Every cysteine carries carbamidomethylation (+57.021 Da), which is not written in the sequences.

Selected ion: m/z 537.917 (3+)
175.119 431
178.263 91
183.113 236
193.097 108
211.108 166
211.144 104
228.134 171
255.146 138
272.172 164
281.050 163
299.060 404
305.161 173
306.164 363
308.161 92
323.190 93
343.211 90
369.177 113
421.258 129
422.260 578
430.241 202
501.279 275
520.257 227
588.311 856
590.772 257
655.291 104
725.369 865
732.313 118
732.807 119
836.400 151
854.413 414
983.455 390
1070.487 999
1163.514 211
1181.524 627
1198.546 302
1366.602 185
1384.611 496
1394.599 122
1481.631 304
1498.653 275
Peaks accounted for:
mz,ion
175.12,y1
272.17,y2
343.21,y3
430.24,y4
501.28,y5
588.31,y6
725.37,y7
854.41,y8
983.46,y9
1070.49,y10
1198.55,y11
1384.61,y13
1498.65,y14
228.13,b2
255.15,y2-NH3
836.40,y8-H2O
1181.52,y11-NH3
590.77,y11-H2O^2
655.29,y12-H2O^2
1366.60,y13-H2O
1481.63,y14-NH3
211.11,b2-NH3
Potential peptides:
1. LNGEQSEEHSASAPR (near certain, 99%)
Theoretical neutral mass: 1610.7285 Da
Share of listed intensity explained: 70%
Source protein: Pogo transposable element with ZNF domain (Pogz, Q8BZH4)
Taxon: Mus musculus
Observed mass: 1610.729 Da
Order taken from the database: G3-E4

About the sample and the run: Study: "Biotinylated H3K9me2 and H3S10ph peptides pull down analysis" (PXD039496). The sample comes from Mus musculus. Sample details: strain: EGFP-SSC cell line; material: spermatogonial stem cell lysate; treatment: H3K9me2 peptide bait; time: 48 h differentiation co-culture; extract: biotin-streptavidin peptide pull-down, on-bead digest. Proteins were digested with trypsin. The experiment used Orbitrap Fusion Lumos as its mass spectrometer. These are deconvoluted peaks, so an ion of higher charge, the precursor included, can appear at its 1+ m/z.